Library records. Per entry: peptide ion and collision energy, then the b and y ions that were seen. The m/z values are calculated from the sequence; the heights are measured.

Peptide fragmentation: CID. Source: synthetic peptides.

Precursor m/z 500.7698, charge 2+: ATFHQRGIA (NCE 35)
173.092,2% "b2"
203.139,1% "y2"
229.113,2% "b4^2+"
260.160,2% "y3"
341.193,36% "y6^2+"
371.193,12% "b6^2+"
399.704,34% "b7^2+"
414.727,69% "y7^2+"
416.262,15% "y4"
456.246,100% "b8^2+"
457.219,50% "b4"
465.251,35% "y8^2+"
544.320,38% "y5"
585.278,5% "b5"
681.379,29% "y6"
741.379,2% "b6"
798.401,4% "b7"
828.448,10% "y7"

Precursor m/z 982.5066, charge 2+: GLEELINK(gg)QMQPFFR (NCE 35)
322.187,3% "y2"
429.198,2% "b4"
469.256,2% "y3"
506.277,2% "b8^2+"
542.282,7% "b5"
566.309,100% "y4"
598.306,2% "y8^2+"
655.366,7% "b6"
694.367,26% "y5"
711.869,3% "y10^2+"
748.382,1% "b12^2+"
768.411,4% "y11^2+"
769.409,2% "b7"
825.408,20% "y6"
832.932,4% "y12^2+"
897.454,5% "y13^2+"
953.466,28% "y7"
1011.547,10% "b8"
1139.605,7% "b9"
1195.604,13% "y8"
1270.646,14% "b10"
1309.647,36% "y9"
1398.705,49% "b11"
1422.731,9% "y10"
1535.815,2% "y11"
1642.826,3% "b13"
1789.894,6% "b14"

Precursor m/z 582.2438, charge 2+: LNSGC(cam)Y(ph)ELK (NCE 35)
228.134,26% "b2"
260.197,14% "y2"
315.166,8% "b3"
372.188,1% "b4"
389.239,3% "y3"
425.164,2% "y6^2+"
468.680,17% "y7^2+"
525.702,26% "y8^2+"
532.218,3% "b5"
632.269,11% "y4"
775.248,2% "b6"
792.300,10% "y5"
849.321,38% "y6"
904.291,12% "b7"
936.353,100% "y7"
1017.375,9% "b8"
1050.396,7% "y8"

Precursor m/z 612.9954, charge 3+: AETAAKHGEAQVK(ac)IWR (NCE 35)
201.087,10% "b2"
302.135,6% "b3"
322.698,3% "y4^2+"
355.185,6% "b7^2+"
361.198,17% "y2"
372.232,6% "y5^2+"
373.172,4% "b4"
383.696,2% "b8^2+"
436.261,3% "y6^2+"
444.209,4% "b5"
448.217,12% "b9^2+"
471.780,4% "y7^2+"
474.282,29% "y3"
483.736,8% "b10^2+"
536.301,4% "y8^2+"
547.765,18% "b11^2+"
564.812,4% "y9^2+"
572.304,2% "b6"
597.299,26% "b12^2+"
633.341,16% "y10^2+"
644.388,53% "y4"
682.352,17% "b13^2+"
697.389,12% "y11^2+"
709.363,3% "b7"
732.907,41% "y12^2+"
738.894,13% "b14^2+"
743.456,32% "y5"
766.384,5% "b8"
768.426,45% "y13^2+"
818.950,100% "y14^2+"
831.934,9% "b15^2+"
871.515,13% "y6"
883.471,3% "y15^2+"
895.427,8% "b9"
942.552,10% "y7"
966.464,5% "b10"
1071.595,1% "y8"
1094.522,3% "b11"
1128.616,3% "y9"
1193.591,2% "b12"
1265.675,3% "y10"

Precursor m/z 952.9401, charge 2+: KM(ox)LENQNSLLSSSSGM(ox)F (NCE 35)
313.122,5% "y2"
370.143,14% "y3"
389.222,2% "b3"
457.175,12% "y4"
481.224,5% "b8^2+"
518.264,7% "b4"
537.766,2% "b9^2+"
544.207,19% "y5"
594.308,5% "b10^2+"
631.239,24% "y6"
632.307,7% "b5"
718.271,55% "y7"
724.856,12% "b13^2+"
760.366,12% "b6"
768.372,55% "b14^2+"
796.883,5% "b15^2+"
831.355,52% "y8"
870.401,52% "b16^2+"
874.409,21% "b7"
944.439,36% "y9"
961.441,5% "b8"
1031.471,10% "y10"
1074.525,50% "b9"
1145.514,10% "y11"
1187.609,100% "b10"
1273.573,5% "y12"
1274.641,45% "b11"
1361.673,29% "b12"
1387.616,12% "y13"
1448.705,17% "b13"
1535.737,14% "b14"
1592.758,10% "b15"
1629.742,2% "y15"

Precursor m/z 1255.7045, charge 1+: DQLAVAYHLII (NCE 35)
495.329,4% "y4"
527.282,2% "b5"
598.320,5% "b6"
658.392,3% "y5"
729.429,3% "y6"
761.383,6% "b7"
828.498,2% "y7"
898.442,34% "b8"
899.535,3% "y8"
1011.526,87% "b9"
1012.619,6% "y9"
1124.610,100% "b10"
1140.678,6% "y10"

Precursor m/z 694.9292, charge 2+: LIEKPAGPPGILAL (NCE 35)
227.175,8% "b2"
316.223,8% "y3"
355.216,3% "b7^2+"
356.218,20% "b3"
429.307,2% "y4"
452.269,4% "b9^2+"
480.779,3% "b10^2+"
484.313,27% "b4"
486.329,2% "y5"
517.324,3% "y11^2+"
537.321,33% "b11^2+"
581.366,10% "b5"
581.845,53% "y12^2+"
583.381,12% "y6"
593.863,48% "b12^2+"
629.382,100% "b13^2+"
638.387,21% "y13^2+"
652.403,28% "b6"
680.434,35% "y7"
709.424,19% "b7"
737.456,25% "y8"
806.477,7% "b8"
808.493,3% "y9"
903.530,6% "b9"
905.545,86% "y10"
960.551,12% "b10"
1033.641,25% "y11"
1073.635,50% "b11"
1162.683,22% "y12"
1186.719,13% "b12"
1257.757,2% "b13"

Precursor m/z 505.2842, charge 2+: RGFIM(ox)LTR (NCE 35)
175.119,61% "y1"
214.130,6% "b2"
276.167,10% "y2"
311.163,18% "b5^2+"
325.189,2% "y5^2+"
361.198,6% "b3"
367.705,6% "b6^2+"
389.251,10% "y3"
418.228,37% "b7^2+"
427.234,79% "y7^2+"
536.286,12% "y4"
621.318,26% "b5"
649.370,3% "y5"
734.402,51% "b6"
796.439,4% "y6"
835.449,83% "b7"
853.460,100% "y7"

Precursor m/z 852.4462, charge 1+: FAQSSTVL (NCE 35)
347.171,4% "b3"
434.203,3% "b4"
506.282,1% "y5"
521.235,5% "b5"
622.283,20% "b6"
634.341,7% "y6"
705.378,3% "y7"
721.352,100% "b7"

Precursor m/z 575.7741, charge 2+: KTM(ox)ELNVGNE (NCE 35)
262.103,16% "y2"
319.125,39% "y3"
367.181,11% "b6^2+"
377.185,6% "b3"
416.715,3% "b7^2+"
418.193,44% "y4"
445.226,3% "b8^2+"
502.247,44% "b9^2+"
506.228,10% "b4"
532.236,84% "y5"
619.312,76% "b5"
645.320,8% "y6"
733.355,53% "b6"
774.363,15% "y7"
832.423,100% "b7"
889.445,52% "b8"
921.398,3% "y8"
1003.488,22% "b9"

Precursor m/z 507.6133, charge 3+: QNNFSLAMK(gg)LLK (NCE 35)
147.113,11% "y1"
243.109,7% "b2"
260.197,38% "y2"
308.213,10% "y4^2+"
357.152,6% "b3"
373.281,83% "y3"
409.252,100% "y6^2+"
465.794,25% "y7^2+"
574.779,16% "b9^2+"
582.844,26% "y9^2+"
591.252,15% "b5"
615.419,49% "y4"
631.322,12% "b10^2+"
639.866,28% "y10^2+"
687.864,40% "b11^2+"
696.887,10% "y11^2+"
704.336,37% "b6"
746.459,61% "y5"
775.373,18% "b7"
817.496,44% "y6"
906.414,11% "b8"
930.581,5% "y7"
1017.612,1% "y8"